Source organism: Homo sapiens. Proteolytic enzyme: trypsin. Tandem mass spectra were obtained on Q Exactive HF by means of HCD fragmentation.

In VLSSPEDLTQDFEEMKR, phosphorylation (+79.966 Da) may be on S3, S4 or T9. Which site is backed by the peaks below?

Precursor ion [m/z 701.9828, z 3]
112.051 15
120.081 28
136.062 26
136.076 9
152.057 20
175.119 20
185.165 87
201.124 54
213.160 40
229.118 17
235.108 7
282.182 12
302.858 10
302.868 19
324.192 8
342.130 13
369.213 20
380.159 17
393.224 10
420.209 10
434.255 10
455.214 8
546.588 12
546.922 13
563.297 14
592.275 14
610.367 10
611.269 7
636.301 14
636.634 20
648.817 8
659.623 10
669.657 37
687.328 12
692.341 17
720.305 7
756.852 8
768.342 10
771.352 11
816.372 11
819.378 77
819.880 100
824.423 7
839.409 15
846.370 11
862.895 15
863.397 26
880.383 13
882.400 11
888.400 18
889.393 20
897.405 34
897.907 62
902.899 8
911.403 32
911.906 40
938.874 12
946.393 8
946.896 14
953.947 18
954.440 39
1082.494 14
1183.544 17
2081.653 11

The position is S3, as in VLS[+79.9663]SPEDLTQDFEEMKR. The site that agrees with b3 at 380.159 and y14++ at 862.895 is S3 and not S4. The ions b3 at 380.159, y13++ at 819.378 and y9 at 1183.544 fit S3 and not T9.

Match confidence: highly likely
Could also be: VLSS[+79.9663]PEDLTQDFEEMKR (less likely)
Matched peaks (top candidate):
819.880  y13++ isotope
185.165  a2
819.378  y13++
897.907  y15-H3PO4++ isotope
201.124  internal DL-CO
213.160  b2
954.440  y7
897.405  y15-H3PO4++
120.081  F immonium
863.397  y14++ isotope
369.213  b4-H3PO4
175.119  y1
953.947  y16-H3PO4++
380.159  b3
1183.544  y9
692.341  y5
229.118  internal DL
862.895  y14++
839.409  y6
946.896  y15++ isotope
1082.494  y8
563.297  y4
592.275  y9++
342.130  internal PED
282.182  b3-H3PO4
434.255  y3
420.209  y6++
946.393  y15++
455.214  internal PEDL
648.817  y10++